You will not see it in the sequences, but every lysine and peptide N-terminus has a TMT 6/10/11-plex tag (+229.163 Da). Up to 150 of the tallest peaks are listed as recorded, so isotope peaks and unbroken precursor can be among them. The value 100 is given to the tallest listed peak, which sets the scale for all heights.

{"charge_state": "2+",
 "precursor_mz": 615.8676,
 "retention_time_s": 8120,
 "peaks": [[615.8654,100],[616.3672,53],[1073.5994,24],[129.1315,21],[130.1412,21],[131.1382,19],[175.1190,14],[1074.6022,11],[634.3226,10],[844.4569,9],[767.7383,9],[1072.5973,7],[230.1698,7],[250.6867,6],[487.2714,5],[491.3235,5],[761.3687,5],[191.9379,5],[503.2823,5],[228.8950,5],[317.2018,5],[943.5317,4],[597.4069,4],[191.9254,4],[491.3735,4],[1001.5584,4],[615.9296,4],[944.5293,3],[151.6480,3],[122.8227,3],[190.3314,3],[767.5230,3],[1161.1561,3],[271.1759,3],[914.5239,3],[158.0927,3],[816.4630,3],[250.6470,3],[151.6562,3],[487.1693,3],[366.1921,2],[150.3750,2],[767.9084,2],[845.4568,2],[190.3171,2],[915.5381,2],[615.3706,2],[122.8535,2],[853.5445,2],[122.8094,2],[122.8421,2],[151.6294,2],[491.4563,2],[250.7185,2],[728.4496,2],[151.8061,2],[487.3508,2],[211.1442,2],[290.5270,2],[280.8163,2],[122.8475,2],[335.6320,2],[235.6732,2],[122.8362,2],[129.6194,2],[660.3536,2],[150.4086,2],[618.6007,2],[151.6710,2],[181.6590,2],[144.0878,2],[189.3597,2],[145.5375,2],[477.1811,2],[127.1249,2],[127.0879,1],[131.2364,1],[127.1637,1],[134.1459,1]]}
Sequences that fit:
1. SWMPLVLR [99%]
Molecular formula: C55[13C]4H96N13[15N]O12S
Residues whose order the peaks leave open: P4-L5
Ions assigned:
127.1249,reporter ion
129.1315,reporter ion
130.1412,reporter ion
131.1382,reporter ion
158.0927,y1-NH3
175.1190,y1
230.1698,intact tag
271.1759,y2-NH3
317.2018,b1
503.2823,b2
597.4069,y5
615.8654,p^2
616.3672,p^2 13C
634.3226,b3
728.4496,y6
816.4630,a5
844.4569,b5
845.4568,b5 13C
914.5239,y7
915.5381,a6
943.5317,b6
944.5293,b6 13C

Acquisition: The sample was taken from Lacticaseibacillus rhamnosus. Sample details: strain: BS-Pro-8 (KCTC 15876BP); material: bacterial vesicles (extracellular vesicles and cell-derived vesicles, pooled); method: TMT 6-plex, nano-LC C18, Orbitrap Exploris 480; tmt channels: extracellular vesicles and cell-derived vesicles. The digesting enzyme was trypsin. Fragmentation | HCD.